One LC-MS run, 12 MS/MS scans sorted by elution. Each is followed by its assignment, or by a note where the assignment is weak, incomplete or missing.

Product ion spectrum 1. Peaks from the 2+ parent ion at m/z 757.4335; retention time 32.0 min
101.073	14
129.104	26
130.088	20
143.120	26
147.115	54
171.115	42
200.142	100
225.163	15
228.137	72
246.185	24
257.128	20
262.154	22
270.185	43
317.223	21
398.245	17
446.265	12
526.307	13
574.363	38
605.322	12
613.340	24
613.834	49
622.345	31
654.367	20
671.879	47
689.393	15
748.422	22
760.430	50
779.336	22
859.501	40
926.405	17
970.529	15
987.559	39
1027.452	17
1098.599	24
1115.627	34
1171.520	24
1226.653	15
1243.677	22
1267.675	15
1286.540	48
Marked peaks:
Q immonium: 101.073
y1-H2O: 129.104
y1-NH3: 130.088
a2: 143.120
y1: 147.115
b2: 171.115
internal VQ-CO: 200.142
internal VQ: 228.137
y2: 246.185
internal QQ: 257.128
b3: 270.185
y3: 317.223
b4: 398.245
y4: 446.265
b5: 526.307
y5: 574.363
y11-H2O^2: 613.340
y11-NH3^2: 613.834
y11^2: 622.345
b6: 654.367
y12^2: 671.879
y6: 689.393
precursor-NH3^2: 748.422
y7: 760.430
y8: 859.501
y9-NH3: 970.529
y9: 987.559
y10-NH3: 1098.599
y10: 1115.627
y11-NH3: 1226.653
y11: 1243.677
b12: 1267.675
First choice: GLVQQQVADKEAVK with an M+1 precursor
ID confidence: near certain, 99%

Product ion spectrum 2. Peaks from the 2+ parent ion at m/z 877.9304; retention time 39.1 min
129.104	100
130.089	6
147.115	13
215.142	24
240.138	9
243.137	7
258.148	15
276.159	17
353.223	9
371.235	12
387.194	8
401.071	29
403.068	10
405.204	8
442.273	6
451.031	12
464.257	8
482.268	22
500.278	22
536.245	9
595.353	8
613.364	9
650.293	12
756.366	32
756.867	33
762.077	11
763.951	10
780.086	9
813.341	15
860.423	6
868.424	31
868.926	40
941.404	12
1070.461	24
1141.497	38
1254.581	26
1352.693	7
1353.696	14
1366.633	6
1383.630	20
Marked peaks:
y1-H2O: 129.104
y1-NH3: 130.089
y1: 147.115
a2: 215.142
b2: 243.137
y2-H2O: 258.148
y2: 276.159
b3-H2O: 353.223
b3: 371.235
y3-H2O: 387.194
y3: 405.204
internal KELA: 442.273
b4-H2O: 482.268
b4: 500.278
y4: 536.245
b5-H2O: 595.353
b5: 613.364
y5: 650.293
y12^2: 756.366
y12^2 M+1: 756.867
precursor-H2O^2: 868.424
precursor-NH3^2: 868.926
y8: 1070.461
y9: 1141.497
y10: 1254.581
y11: 1383.630
First choice: EIKELAEQYNMEEK with an M+1 precursor
ID confidence: near certain, 99%

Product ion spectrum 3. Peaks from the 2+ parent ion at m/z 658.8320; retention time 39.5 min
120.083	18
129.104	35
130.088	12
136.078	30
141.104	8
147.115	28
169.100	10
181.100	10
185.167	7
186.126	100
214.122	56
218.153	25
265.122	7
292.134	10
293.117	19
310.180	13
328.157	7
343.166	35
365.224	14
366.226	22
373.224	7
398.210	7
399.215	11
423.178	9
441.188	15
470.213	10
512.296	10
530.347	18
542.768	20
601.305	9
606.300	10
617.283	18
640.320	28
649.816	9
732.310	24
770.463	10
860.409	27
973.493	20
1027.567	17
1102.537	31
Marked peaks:
F immonium: 120.083
y1-H2O: 129.104
y1-NH3: 130.088
Y immonium: 136.078
y1: 147.115
a2: 186.126
b2: 214.122
y2: 310.180
b3: 343.166
y3: 470.213
y8-H2O^2: 542.768
y9^2: 601.305
y4: 617.283
precursor-NH3^2: 649.816
y5: 732.310
y6: 860.409
y7: 973.493
y8: 1102.537
First choice: NVEIKDFC[Carbamidomethyl]YK with an M+1 precursor
ID confidence: near certain, 99%

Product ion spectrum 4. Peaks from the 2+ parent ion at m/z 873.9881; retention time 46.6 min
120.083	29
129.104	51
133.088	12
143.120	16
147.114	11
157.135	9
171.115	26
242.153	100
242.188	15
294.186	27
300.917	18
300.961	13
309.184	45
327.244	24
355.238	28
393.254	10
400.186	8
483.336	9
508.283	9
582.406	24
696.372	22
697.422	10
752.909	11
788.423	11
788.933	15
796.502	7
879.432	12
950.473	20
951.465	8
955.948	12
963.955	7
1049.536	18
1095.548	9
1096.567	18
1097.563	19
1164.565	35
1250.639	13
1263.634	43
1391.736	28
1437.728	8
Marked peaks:
F immonium: 120.083
y1-H2O: 129.104
a2: 143.120
y1: 147.114
b2: 171.115
b3: 242.153
internal IK: 242.188
y2: 294.186
a4: 327.244
b4: 355.238
y3: 393.254
internal DVAN: 400.186
b5: 483.336
y4: 508.283
b6: 582.406
y12^2: 696.372
y13^2: 752.909
y14^2: 788.423
b8: 796.502
y7: 879.432
y8: 950.473
y9: 1049.536
y10: 1164.565
y11: 1263.634
y12: 1391.736
First choice: AVAIKVDVANQEDVFK with an M+1 precursor
ID confidence: near certain, 99%

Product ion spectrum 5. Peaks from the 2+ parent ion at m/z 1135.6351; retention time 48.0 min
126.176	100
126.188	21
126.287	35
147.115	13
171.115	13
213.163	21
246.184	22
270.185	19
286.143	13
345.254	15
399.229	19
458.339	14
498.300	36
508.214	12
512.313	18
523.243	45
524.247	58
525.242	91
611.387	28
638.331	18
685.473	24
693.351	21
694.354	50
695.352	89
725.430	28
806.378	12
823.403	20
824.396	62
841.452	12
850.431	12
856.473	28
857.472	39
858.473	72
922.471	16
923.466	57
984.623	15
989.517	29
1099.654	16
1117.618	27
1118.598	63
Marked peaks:
y1: 147.115
b2: 171.115
y2: 246.184
b3: 270.185
y3: 345.254
y4: 458.339
y7: 685.473
b18^2: 850.431
y10: 984.623
y11: 1099.654
First choice: AVVATSAEEANKN[Deamidated]AIDGGILVVK
ID confidence: very likely, 85%

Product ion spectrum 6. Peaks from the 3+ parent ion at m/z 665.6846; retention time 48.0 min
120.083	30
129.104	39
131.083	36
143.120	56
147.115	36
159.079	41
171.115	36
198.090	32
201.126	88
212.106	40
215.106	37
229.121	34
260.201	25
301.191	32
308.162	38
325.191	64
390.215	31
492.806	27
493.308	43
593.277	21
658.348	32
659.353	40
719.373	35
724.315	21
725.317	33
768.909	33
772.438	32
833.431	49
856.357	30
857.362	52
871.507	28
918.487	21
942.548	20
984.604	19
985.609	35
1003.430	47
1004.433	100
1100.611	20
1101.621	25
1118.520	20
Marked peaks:
F immonium: 120.083
y1-H2O: 129.104
a2: 131.083
y1: 147.115
b2: 159.079
b3-H2O: 198.090
y12^2: 719.373
y13^2: 768.909
y14^2: 833.431
y16^2: 918.487
First choice: ASGIEVSEQETNIFDKVK with an M+1 precursor
ID confidence: very likely, 90%

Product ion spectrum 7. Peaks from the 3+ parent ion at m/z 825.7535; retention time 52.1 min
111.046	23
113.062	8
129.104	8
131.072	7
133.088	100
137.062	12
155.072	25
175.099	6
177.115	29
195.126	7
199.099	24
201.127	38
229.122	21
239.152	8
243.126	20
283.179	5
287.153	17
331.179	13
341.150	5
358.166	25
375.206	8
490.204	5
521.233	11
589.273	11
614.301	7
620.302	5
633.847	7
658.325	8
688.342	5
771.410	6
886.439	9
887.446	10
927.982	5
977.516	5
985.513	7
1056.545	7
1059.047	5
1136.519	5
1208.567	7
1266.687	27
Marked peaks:
y1-H2O: 129.104
a2: 201.127
b2: 229.122
b3: 358.166
internal MDDK: 490.204
b4: 521.233
b5: 620.302
y12^2: 633.847
y6: 658.325
y7: 771.410
y8: 886.439
y8 M+1: 887.446
y17^2: 927.982
y18^2: 977.516
y9: 985.513
y10: 1056.545
y19^2: 1059.047
b10: 1208.567
y12: 1266.687
First choice: DIEYVMDDKVPLAVDIHGDTTK with an M+1 precursor
ID confidence: very likely, 90%

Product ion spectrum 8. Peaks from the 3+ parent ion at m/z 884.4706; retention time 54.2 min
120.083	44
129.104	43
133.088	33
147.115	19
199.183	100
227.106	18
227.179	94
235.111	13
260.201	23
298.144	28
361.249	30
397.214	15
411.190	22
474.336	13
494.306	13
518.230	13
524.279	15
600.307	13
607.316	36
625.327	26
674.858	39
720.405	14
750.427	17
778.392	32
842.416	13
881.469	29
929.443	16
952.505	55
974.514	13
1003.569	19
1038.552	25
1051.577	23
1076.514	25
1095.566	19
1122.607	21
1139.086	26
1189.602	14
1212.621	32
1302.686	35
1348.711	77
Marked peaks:
F immonium: 120.083
y1-H2O: 129.104
y1: 147.115
a2: 199.183
internal PE: 227.106
b2: 227.179
internal FS: 235.111
y2: 260.201
internal PEA: 298.144
internal PEAV: 397.214
y4: 494.306
y12^2: 674.858
y6: 750.427
y7: 881.469
y8: 952.505
y18^2: 974.514
y9: 1051.577
y21^2: 1095.566
y10: 1122.607
y22^2: 1139.086
b12: 1189.602
y23^2: 1212.621
b13: 1302.686
y12: 1348.711
First choice: LLFSGGQGGDEKIPEAVAMQQYALK with an M+1 precursor
ID confidence: near certain, 99%

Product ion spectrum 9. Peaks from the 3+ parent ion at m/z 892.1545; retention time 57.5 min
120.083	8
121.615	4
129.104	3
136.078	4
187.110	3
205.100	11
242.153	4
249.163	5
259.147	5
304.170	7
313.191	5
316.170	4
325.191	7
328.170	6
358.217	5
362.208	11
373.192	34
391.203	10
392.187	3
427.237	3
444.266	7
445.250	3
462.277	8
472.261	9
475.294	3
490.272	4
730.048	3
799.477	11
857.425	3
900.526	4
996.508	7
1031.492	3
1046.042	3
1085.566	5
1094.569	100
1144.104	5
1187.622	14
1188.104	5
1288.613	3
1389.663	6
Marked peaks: none
First choice: unknown

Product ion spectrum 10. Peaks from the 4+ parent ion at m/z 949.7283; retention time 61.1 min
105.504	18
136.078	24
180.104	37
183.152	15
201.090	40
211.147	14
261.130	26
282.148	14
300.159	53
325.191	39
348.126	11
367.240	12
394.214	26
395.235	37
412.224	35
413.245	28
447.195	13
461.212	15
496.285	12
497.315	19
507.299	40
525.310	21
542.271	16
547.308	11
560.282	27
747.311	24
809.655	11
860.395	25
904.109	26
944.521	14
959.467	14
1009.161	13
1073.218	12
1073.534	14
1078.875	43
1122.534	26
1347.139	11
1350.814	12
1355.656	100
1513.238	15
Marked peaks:
Y immonium: 136.078
internal PL-CO: 183.152
b2: 201.090
internal PL: 211.147
internal LM[Oxidation]: 261.130
b3-H2O: 282.148
b3: 300.159
internal PLN: 325.191
b4-H2O: 395.235
internal PLNS: 412.224
b4: 413.245
b5-CH4SO: 496.285
internal PLNSI: 525.310
b5-H2O: 542.271
b5: 560.282
y6: 747.311
y7: 860.395
y22^3: 904.109
y8: 959.467
y27^3: 1078.875
y9: 1122.534
y22-NH3^2: 1347.139
y22^2: 1355.656
First choice: EAVLM[Oxidation]PLNSIPEQLDQLNKEETYYVIC[Carbamidomethyl]HSGMR with an M+2 precursor
ID confidence: very likely, 85%
Also possible: EAVLM[Oxidation]PLN[Deamidated]SIPEQLDQLNKEETYYVIC[Carbamidomethyl]HSGMR with an M+1 precursor [long shot, 5%]

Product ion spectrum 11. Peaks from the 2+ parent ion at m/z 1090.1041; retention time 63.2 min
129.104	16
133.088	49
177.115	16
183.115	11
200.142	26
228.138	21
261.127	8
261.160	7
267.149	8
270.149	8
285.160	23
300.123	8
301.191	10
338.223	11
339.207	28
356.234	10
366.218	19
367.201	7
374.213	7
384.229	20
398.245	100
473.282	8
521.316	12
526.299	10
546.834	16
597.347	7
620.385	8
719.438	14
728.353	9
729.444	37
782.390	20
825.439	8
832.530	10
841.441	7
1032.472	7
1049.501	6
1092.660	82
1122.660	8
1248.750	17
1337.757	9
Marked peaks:
y1-H2O: 129.104
b2-H2O: 183.115
internal SDP: 300.123
y3: 301.191
y4: 398.245
y5: 526.299
y6: 597.347
b7: 728.353
b8: 841.441
y11: 1122.660
y13: 1337.757
First choice: LSDPSDLLNTGIEIIAQPPGK with an M+1 precursor
ID confidence: very likely, 90%

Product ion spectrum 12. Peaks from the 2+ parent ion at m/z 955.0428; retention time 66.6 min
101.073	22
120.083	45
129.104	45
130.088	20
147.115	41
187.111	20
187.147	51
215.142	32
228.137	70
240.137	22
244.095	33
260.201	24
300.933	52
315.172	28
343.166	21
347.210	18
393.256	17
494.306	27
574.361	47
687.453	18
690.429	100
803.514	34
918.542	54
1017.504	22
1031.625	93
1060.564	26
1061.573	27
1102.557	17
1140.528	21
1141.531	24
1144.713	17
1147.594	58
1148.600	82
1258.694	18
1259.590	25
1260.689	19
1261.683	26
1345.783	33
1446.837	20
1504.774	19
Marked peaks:
F immonium: 120.083
y1-H2O: 129.104
y1-NH3: 130.088
y1: 147.115
b3: 228.137
internal SNI: 315.172
y3: 393.256
y4: 494.306
y6: 690.429
y7: 803.514
y8: 918.542
y9: 1031.625
y10: 1144.713
y12: 1345.783
y13: 1446.837
First choice: GGIFSTSNIIDLPVTFVK with an M+1 precursor
ID confidence: near certain, 99%

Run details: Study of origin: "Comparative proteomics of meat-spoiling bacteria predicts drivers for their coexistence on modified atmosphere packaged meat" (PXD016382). Sample details: material: bacterial cells; medium: meat simulation medium; time: exponential growth phase. Digestion of the proteins employed trypsin. Spectra were recorded on Q Exactive HF-X using HCD fragmentation.